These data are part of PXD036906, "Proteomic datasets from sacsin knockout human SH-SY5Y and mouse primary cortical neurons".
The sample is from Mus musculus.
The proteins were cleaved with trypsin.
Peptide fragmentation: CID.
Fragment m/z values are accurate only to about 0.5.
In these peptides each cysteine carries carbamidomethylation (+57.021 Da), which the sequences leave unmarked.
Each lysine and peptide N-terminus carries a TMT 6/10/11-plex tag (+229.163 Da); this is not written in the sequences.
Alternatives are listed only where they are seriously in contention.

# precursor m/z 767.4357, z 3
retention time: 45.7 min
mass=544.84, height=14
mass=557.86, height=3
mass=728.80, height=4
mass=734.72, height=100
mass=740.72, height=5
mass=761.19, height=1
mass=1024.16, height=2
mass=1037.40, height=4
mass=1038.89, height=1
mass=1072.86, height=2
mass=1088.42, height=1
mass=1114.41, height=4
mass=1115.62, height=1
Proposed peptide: EVTKES[Phospho]PKEEK
Match confidence: toss-up, 55%
Next best: none in contention
Peak assignments: y5^2 544.84, b6-H3PO4^2 557.86, precursor-H3PO4^3 734.72, b6-H3PO4 1114.41